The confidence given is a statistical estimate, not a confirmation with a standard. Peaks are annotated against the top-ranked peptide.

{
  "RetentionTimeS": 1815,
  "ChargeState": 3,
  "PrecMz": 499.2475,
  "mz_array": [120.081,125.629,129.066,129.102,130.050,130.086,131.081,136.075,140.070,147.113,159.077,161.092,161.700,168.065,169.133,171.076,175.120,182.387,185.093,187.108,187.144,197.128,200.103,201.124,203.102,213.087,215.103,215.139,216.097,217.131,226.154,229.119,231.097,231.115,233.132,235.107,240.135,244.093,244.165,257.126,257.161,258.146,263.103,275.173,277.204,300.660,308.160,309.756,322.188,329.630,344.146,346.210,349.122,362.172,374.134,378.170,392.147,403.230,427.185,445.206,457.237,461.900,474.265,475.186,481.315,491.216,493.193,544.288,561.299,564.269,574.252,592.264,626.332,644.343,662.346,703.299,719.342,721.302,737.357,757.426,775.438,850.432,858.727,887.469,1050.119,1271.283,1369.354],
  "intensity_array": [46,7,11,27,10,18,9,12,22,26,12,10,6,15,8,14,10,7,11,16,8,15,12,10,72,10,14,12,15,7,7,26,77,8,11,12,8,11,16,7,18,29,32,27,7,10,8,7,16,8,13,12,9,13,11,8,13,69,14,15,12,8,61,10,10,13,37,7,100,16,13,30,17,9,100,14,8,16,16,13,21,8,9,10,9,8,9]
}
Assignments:
147.113 y(1) +K
275.173 y(2) +Q
346.210 y(3) +A
403.230 y(4) +G
474.265 y(5) +A
561.299 y(6) +S
662.346 y(7) +T
775.438 y(8) +L
231.097 b(2) +TE
378.170 b(3) +F
493.193 b(4) +D
592.264 b(5) +V
721.302 b(6) +E
129.102 y(1)-H2O
130.086 y(1)-NH3
257.161 y(2)-H2O
258.146 y(2)-NH3
457.237 y(5)-NH3
644.343 y(7)-H2O
757.426 y(8)-H2O
213.087 b(2)-H2O
475.186 b(4)-H2O
574.252 b(5)-H2O
703.299 b(6)-H2O
203.102 a(2)
564.269 a(5)
129.066 internal AG
131.081 internal SA-CO
159.077 internal SA
187.108 internal DV-CO
187.144 internal LT-CO
197.128 internal LT-H2O
200.103 internal AQ
201.124 internal VE-CO
215.103 internal DV
215.139 internal LT
216.097 internal SAG
229.119 internal VE
235.107 internal FD-CO
257.126 internal GAQ
263.103 internal FD
344.146 internal DVE
362.172 internal FDV
374.134 internal EFD-H2O
392.147 internal EFD
491.216 internal EFDV
120.081 imm(F)
Top candidate: TEFDVELTSAGAQK
Confidence: 99%
Modifications: none | Molecular formula: C64H102N16O25 | Precursor error: +0.3 ppm | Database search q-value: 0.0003 | Neutral mass: 1494.721 Da | Order not fixed by the main ion series: T1-E2

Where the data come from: Enzyme: trypsin. Acquired on Q Exactive HF with HCD.